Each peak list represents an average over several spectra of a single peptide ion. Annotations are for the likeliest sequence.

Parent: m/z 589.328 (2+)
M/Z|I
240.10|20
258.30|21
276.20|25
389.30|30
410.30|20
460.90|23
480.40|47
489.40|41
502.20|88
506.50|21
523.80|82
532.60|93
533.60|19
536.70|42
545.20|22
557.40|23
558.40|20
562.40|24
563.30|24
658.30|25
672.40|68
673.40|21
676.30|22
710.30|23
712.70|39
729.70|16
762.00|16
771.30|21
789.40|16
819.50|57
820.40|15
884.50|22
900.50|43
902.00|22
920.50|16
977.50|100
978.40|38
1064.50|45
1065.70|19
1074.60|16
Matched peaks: 240.10 -> b3-H2O; 258.30 -> b3; 276.20 -> y2; 389.30 -> y3; 410.30 -> y7++; 460.90 -> y8++; 489.40 -> y9++; 502.20 -> y4; 532.60 -> y10++; 545.20 -> b6-H2O; 658.30 -> b7-H2O; 672.40 -> y6; 673.40 -> y6 M+1; 676.30 -> b7; 771.30 -> b8-H2O; 789.40 -> b8; 819.50 -> y7; 820.40 -> y7 M+1; 884.50 -> b9-H2O; 920.50 -> y8; 977.50 -> y9; 978.40 -> y9 M+1; 1064.50 -> y10; 1065.70 -> y10 M+1
Peptide call: ISGTM(+15.99)GILLEK [99%]
Explained intensity: 65%
Protein: Replicative DNA helicase DnaB (dnaB, P0ACB0)
Position in protein: 297-307

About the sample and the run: The origin of the sample is Escherichia coli. Fragmentation | CID. The fragment scans are low resolution (about ±0.5 m/z).